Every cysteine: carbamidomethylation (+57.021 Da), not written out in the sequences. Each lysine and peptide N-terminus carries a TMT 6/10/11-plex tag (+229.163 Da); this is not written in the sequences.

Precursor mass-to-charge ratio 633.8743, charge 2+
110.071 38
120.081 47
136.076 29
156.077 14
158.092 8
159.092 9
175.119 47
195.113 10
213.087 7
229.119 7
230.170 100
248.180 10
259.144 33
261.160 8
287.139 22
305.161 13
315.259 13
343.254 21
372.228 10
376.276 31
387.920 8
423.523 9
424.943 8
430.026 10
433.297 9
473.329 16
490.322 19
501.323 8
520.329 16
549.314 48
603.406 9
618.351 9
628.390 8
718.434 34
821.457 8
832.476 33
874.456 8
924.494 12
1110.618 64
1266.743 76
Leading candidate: LFIDNIFR
Assignment confidence: 99%
Elemental formula: C58[13C]4H96N13[15N]O14
Backbone bonds with an ion: 6 of 7
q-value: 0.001
Protein: ATP synthase F(1) complex subunit beta, mitochondrial (ATP5F1B, P06576)
Protein positions: 303-310
Observed mass: 1265.734 Da
Termini: one end was not made by the enzyme
Matched peaks:
110.071 38 ?
120.081 47 immonium F
136.076 29 ?
156.077 14 ?
158.092 8 y1-NH3
159.092 9 ?
175.119 47 y1
195.113 10 ?
213.087 7 ?
229.119 7 ?
230.170 100 tag ion
248.180 10 ?
259.144 33 ?
261.160 8 ?
287.139 22 ?
305.161 13 y2-NH3
315.259 13 a1
343.254 21 b1
372.228 10 ?
376.276 31 ?
387.920 8 ?
423.523 9 ?
424.943 8 ?
430.026 10 ?
433.297 9 ?
473.329 16 ?
490.322 19 b2
501.323 8 ?
520.329 16 ?
549.314 48 y4
603.406 9 b3
618.351 9 ?
628.390 8 ?
718.434 34 b4
821.457 8 ?
832.476 33 b5
874.456 8 ?
924.494 12 y7
1110.618 64 ?
1266.743 76 prec

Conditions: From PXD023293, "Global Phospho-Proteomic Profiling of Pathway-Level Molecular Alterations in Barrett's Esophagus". Origin (species): Homo sapiens. Digest: trypsin. The instrument used was Q Exactive HF-X. Multiply charged fragments may be listed at their singly charged m/z, since the data were charge-deconvoluted.